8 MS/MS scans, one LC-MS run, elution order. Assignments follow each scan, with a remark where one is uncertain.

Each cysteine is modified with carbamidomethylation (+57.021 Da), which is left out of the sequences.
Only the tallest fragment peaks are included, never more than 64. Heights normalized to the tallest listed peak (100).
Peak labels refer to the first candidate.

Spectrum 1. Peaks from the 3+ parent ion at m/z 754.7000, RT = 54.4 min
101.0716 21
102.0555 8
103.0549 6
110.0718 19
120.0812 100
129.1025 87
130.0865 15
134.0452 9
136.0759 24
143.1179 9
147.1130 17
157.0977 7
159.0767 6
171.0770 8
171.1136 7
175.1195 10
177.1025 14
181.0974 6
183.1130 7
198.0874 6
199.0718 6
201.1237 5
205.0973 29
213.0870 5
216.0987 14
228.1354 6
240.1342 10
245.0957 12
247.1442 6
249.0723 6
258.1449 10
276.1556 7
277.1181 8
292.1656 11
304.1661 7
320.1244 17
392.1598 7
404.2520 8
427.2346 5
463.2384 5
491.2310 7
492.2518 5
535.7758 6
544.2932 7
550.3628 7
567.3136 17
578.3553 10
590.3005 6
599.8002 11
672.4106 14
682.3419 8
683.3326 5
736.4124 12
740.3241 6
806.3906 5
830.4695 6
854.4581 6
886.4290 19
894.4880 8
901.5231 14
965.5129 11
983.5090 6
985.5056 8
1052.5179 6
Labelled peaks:
y1+	147.11
y2+	276.16
y3+	404.25
y4+	567.31
y5+	682.34
y7+	886.43
y8+	985.51
b2+	205.10
b3+	304.17
y1-H2O+	129.10
y1-NH3+	130.09
y2-H2O+	258.14
a2+	177.10
int(AVG)	228.14
int(GFD)	320.12
Imm-Q	101.07
Imm-E	102.06
Imm-F	120.08
Imm-Y	136.08
Putative peptide: FGVQSERQDSAAVGFDYKEK picked at isotope +1
Confidence: probable, 90%
Calculated mass: 2260.0760 Da
Matched intensity: 54%
Cleavages seen: 9 of 19
Protein's organism: Homo sapiens
Precursor neutral mass: 2261.078 Da (M+1 peak)

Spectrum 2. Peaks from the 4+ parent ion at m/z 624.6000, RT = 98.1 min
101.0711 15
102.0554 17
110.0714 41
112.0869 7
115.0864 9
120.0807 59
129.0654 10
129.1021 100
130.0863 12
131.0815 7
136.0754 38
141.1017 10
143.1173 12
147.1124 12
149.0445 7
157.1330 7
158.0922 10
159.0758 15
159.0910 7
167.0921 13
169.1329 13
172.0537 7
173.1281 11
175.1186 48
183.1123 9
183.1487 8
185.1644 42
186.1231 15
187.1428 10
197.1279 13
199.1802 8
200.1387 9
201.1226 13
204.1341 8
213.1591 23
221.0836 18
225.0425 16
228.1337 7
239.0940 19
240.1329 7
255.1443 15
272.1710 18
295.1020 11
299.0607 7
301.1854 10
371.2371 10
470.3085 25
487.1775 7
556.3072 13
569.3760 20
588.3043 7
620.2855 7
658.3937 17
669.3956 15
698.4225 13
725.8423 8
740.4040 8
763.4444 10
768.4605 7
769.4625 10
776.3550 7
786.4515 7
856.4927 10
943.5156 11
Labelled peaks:
y1+	175.12
y2+	272.17
y3+	371.24
y3++	186.12
y4+	470.31
y5+	569.38
y6+	698.42
y7+	769.46
y8+	856.49
y9+	943.52
b2+	213.16
y1-NH3+	158.09
y2-NH3+	255.14
a2+	185.16
Imm-Q	101.07
Imm-E	102.06
Imm-R-NH3	112.09
Putative peptide: VIGKGGKTVNELQN(+0.98)LSSAEVVVPR
Confidence: unlikely, 35%
Competing matches: VIGKGGKTVN(+0.98)ELQNLSSAEVVVPR (unlikely, 30%); VIGKGGKTVNELQ(+0.98)NLSSAEVVVPR (unlikely, 20%)
The doubt is over which residue is modified.
Protein's organism: Homo sapiens
Precursor neutral mass: 2494.371 Da

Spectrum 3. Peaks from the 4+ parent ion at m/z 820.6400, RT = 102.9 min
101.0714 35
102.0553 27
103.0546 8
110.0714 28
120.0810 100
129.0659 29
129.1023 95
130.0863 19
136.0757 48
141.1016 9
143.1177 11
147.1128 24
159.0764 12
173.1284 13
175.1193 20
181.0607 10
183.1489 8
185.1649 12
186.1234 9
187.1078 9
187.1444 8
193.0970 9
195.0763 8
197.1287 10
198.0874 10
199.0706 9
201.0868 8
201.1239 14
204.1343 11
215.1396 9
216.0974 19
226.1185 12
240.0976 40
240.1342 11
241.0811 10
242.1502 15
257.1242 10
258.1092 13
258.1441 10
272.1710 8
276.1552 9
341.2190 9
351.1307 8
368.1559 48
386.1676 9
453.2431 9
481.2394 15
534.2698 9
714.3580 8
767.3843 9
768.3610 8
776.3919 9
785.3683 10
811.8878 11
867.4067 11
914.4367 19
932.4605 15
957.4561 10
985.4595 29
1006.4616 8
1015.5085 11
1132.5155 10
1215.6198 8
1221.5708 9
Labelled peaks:
y1+	147.11
y2+	276.16
y6+	767.38
y8+	1015.51
y10+	1215.62
b2+	242.15
b6+	785.37
b7+	914.44
b8+	985.46
b9+	1132.52
y1-H2O+	129.10
y1-NH3+	130.09
y2-H2O+	258.14
b6-NH3+	768.36
int(QGA)	257.12
Imm-Q	101.07
Imm-E	102.06
Imm-F	120.08
Putative peptide: LQREEEEAFASSQSSQGAQSLTFSKFEEK picked at isotope +1
Confidence: possible, 45%
Competing matches: LQREEEEAFASSQSSQ(+0.98)GAQSLTFSKFEEK (unlikely, 15%); LQREEEEAFASSQ(+0.98)SSQGAQSLTFSKFEEK (unlikely, 15%); LQREEEEAFASSQSSQGAQ(+0.98)SLTFSKFEEK (unlikely, 15%)
Protein's organism: Homo sapiens
Precursor neutral mass: 3278.531 Da (M+1 peak)

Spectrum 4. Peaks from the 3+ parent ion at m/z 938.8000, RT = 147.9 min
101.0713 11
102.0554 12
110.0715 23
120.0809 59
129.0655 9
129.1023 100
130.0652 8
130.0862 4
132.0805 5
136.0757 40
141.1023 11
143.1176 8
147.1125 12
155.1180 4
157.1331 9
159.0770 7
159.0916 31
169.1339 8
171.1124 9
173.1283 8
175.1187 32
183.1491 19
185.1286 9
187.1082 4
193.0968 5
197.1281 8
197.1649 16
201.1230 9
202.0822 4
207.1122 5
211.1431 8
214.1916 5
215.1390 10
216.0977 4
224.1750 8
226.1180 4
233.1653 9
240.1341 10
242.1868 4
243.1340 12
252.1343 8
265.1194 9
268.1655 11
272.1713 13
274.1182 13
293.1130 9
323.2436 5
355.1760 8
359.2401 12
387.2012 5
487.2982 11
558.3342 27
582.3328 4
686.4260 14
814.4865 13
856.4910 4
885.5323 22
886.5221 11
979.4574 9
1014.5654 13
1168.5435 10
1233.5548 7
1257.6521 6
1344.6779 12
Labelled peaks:
y1+	175.12
y3+	359.24
y4+	487.30
y5+	558.33
y6+	686.43
y7+	814.49
y8+	885.53
y9+	1014.57
y11+	1257.65
y12+	1344.68
y17++	979.46
b2+	242.19
b7+	856.49
b2-H2O+	224.18
b3-H2O+	323.24
a2+	214.19
int(AL-CO)	157.13
int(AL)	185.13
int(VS)	187.11
int(SN)	202.08
int(LE-CO)	215.14
int(LE)	243.13
int(EY-CO)	265.12
int(SW)	274.12
int(EY)	293.11
int(SWL)	387.20
Imm-Q	101.07
Imm-E	102.06
Imm-F	120.08
Imm-Y	136.08
Imm-W	159.09
Putative peptide: KIVSWLEYESSFSNEEAQKAQALR picked at isotope +1
Confidence: probable, 90%
Calculated mass: 2812.4032 Da
Matched intensity: 53%
Cleavages seen: 12 of 23
Protein's organism: Homo sapiens
Precursor neutral mass: 2813.378 Da (M+1 peak)

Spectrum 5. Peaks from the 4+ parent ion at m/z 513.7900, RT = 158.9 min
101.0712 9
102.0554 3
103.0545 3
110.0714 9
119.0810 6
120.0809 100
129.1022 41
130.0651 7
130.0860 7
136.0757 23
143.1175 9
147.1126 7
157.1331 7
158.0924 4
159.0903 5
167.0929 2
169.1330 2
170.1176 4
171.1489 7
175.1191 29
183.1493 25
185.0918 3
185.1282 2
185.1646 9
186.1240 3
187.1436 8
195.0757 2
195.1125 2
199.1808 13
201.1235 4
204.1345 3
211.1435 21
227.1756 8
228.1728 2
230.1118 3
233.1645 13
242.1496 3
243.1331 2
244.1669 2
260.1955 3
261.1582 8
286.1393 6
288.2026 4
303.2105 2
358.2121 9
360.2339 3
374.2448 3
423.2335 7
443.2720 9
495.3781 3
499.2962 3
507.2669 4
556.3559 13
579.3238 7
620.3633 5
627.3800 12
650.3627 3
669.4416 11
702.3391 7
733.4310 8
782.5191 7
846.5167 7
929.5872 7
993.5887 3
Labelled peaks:
y1+	175.12
y2+	303.21
y3+	360.23
y4+	507.27
y5+	620.36
y6+	733.43
y7+	846.52
y8+	993.59
b2+	230.11
b3+	358.21
b6+	702.34
y1-NH3+	158.09
y4-CH4SO+	443.27
y5-CH4SO+	556.36
y6-CH4SO+	669.44
y7-CH4SO+	782.52
y8-CH4SO+	929.59
int(LFL)	374.24
Imm-Q	101.07
Imm-F	120.08
Putative peptide: TQKTDQFPLFLIIM(+15.99)GKR
Confidence: confident, 99%
Calculated mass: 2051.1238 Da
Matched intensity: 43%
Cleavages seen: 11 of 16
Protein's organism: Homo sapiens
Precursor neutral mass: 2051.131 Da

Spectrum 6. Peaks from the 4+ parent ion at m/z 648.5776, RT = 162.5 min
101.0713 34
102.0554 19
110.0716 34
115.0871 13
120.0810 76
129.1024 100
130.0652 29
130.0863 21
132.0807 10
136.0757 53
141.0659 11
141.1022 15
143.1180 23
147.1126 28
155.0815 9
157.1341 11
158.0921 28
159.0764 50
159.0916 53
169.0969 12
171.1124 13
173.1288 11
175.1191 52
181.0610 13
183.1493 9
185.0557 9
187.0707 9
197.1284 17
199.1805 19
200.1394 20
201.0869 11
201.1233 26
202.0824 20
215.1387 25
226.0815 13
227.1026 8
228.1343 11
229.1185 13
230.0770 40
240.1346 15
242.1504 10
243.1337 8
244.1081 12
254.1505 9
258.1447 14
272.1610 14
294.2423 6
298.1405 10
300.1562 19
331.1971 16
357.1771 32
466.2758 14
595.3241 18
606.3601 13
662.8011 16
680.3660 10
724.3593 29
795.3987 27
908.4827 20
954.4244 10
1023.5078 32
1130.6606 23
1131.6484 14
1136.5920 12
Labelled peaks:
y1+	175.12
y3+	466.28
y4+	595.32
y5+	724.36
y6+	795.40
y7+	908.48
y8+	1023.51
y9+	1136.59
y1-NH3+	158.09
y11-H2O++	680.37
b2-NH3+	226.08
b8-NH3+	954.42
b11-H2O++	662.80
a1+	101.07
int(DLA)	300.16
Imm-E	102.06
Imm-Y	136.08
Imm-W	159.09
Putative peptide: QNDSERLQGWQLIDLAEEYKR
Confidence: probable, 90%
Calculated mass: 2590.2776 Da
Matched intensity: 34%
Cleavages seen: 8 of 20
Protein's organism: Homo sapiens
Precursor neutral mass: 2590.281 Da

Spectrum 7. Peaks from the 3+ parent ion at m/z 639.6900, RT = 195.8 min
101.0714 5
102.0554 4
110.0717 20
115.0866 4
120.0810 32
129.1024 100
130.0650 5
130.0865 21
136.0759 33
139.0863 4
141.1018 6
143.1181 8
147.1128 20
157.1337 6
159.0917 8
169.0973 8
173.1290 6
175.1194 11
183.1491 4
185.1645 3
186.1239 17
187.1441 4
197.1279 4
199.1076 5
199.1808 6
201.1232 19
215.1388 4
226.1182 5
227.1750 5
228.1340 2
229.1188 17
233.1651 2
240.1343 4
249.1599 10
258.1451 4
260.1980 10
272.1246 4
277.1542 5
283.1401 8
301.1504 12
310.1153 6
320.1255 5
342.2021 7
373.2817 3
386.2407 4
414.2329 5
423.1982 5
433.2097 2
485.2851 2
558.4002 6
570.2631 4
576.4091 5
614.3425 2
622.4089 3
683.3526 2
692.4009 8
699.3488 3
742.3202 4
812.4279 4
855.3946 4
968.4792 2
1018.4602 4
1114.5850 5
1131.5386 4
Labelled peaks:
y1+	147.11
y2+	260.20
y3+	373.28
y3++	187.14
y6+	692.40
y10+	1114.59
y11++	614.34
b2+	186.12
b3+	301.15
b4+	414.23
y1-H2O+	129.10
y1-NH3+	130.09
b2-NH3+	169.10
b3-H2O+	283.14
b4-NH3++	199.11
a4+	386.24
int(GDH)	310.12
int(FGD)	320.13
int(DIL)	342.20
int(IGDH)	423.20
int(IFGD)	433.21
Imm-H	110.07
Imm-F	120.08
Imm-Y	136.08
Putative peptide: GKDILYIGDHIFGDILK
Confidence: probable, 90%
Calculated mass: 1916.0407 Da
Matched intensity: 62%
Cleavages seen: 9 of 16
Precursor neutral mass: 1916.048 Da

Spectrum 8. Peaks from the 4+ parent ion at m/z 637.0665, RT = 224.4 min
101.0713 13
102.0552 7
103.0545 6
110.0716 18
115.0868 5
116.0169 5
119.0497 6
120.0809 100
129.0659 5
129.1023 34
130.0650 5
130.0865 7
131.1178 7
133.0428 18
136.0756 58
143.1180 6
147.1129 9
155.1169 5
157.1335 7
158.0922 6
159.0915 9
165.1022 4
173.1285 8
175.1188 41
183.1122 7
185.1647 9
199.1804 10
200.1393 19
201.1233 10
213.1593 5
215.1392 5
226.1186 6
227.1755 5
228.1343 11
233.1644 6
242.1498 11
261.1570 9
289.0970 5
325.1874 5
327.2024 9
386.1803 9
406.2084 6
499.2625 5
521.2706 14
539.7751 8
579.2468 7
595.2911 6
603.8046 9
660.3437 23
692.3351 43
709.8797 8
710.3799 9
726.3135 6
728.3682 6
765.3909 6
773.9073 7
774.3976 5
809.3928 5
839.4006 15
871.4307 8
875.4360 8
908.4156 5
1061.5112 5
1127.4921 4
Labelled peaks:
y1+	175.12
y8++	539.78
y9++	603.80
y10++	660.34
y11++	709.88
y12++	773.91
b2+	201.12
b6+	692.34
b7+	839.40
b9+	1127.49
y1-NH3+	158.09
y6-NH3+	728.37
y7-NH3+	875.44
y8-NH3+	1061.51
y9-NH3++	595.29
y12-NH3++	765.39
b2-H2O+	183.11
a2+	173.13
int(VL-CO)	185.16
int(QV-CO)	200.14
int(VL)	213.16
int(QV)	228.13
int(LQ)	242.15
int(CQ)	289.10
Imm-Q	101.07
Imm-E	102.06
Imm-F	120.08
Imm-C(cam)	133.04
Imm-Y	136.08
Imm-W	159.09
y11++ M+1	710.38
Putative peptide: ISRGYDFCQVLQWFAERVDR
Confidence: probable, 90%
Calculated mass: 2544.2332 Da
Matched intensity: 66%
Cleavages seen: 9 of 19
Protein's organism: Homo sapiens
Precursor neutral mass: 2544.237 Da

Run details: organism=Homo sapiens. Sample details: strain: HUVEC (primary human umbilical vein endothelial cells); material: endothelial cells; extract: cytoplasmic protein fraction; treatment: untreated control; method: Q Exactive, data-dependent acquisition, label-free. Proteolysis was carried out with trypsin. Fragment ions were generated by HCD.